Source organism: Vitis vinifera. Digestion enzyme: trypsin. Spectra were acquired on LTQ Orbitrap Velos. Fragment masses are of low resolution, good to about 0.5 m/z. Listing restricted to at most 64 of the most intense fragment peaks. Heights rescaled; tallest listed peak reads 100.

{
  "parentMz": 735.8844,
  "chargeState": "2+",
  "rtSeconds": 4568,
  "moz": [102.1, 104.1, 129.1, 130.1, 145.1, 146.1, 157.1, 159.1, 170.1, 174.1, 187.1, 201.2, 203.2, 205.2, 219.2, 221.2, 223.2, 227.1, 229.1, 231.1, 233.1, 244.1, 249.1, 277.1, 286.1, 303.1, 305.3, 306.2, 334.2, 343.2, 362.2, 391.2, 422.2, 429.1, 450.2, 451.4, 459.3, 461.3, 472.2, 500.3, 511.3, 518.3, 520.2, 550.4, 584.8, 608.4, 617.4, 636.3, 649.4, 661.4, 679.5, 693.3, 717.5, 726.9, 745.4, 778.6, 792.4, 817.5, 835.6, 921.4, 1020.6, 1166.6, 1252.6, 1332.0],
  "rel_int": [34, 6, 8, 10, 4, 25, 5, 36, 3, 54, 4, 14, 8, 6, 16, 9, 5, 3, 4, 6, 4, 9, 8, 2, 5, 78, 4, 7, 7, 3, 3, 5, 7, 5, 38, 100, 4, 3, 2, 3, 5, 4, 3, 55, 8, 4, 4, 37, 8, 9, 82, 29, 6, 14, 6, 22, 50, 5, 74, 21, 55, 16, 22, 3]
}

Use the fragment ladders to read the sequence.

A precursor at m/z 735.8844 with charge 2+ means a neutral mass of 1469.754 Da.

y ladder, starting at 19.018 for water plus a proton, read from the C-terminus:
y1 451.4: +432.4 = K(+304.21)
y2 550.4: +99.0 = V
y3 679.5: +129.1 = E
y4 778.6: +99.1 = V
y5 835.6: +57.0 = G
Last y ion to MH+: 635.2 = a gap (residues unknown)

Here is the b series, read from the N-terminus and starting from a proton (1.007):
b 174.1: +173.1 = a gap (residues unknown)
b 303.1: +129.0 = E
b 450.2: +147.1 = F
b 636.3: +186.1 = W
b 693.3: +57.0 = G
b 792.4: +99.1 = V
b 921.4: +129.0 = E
b 1020.6: +99.2 = V
(MH+ - H2O) less the final b ion: 432.2 = K(+304.21)

So far the sequence reads (173.1 Da)EFWGVEVK[+304.2054], with masses in place of the unread parts.

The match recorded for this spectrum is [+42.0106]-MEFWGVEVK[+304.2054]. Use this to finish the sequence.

- [+42.0106]-M: calculated 173.051, observed 173.1
Its calculated mass is 1469.753 Da, and the precursor gives 1469.754.

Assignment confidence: very strong
Labelled peaks:
ion	m/z
y1	451.4
y2	550.4
y3	679.5
y4	778.6
y5	835.6
y6++	511.3
y7++	584.8
y8++	649.4
b1	174.1
b2	303.1
b3	450.2
b4	636.3
b5	693.3
b6	792.4
b7	921.4
b8	1020.6
y3-H2O	661.4
y5-H2O	817.5
b2-NH3	286.1
a1	146.1
a3	422.2
a4	608.4
precursor-H2O++	726.9
Imm-M	104.1
Imm-W	159.1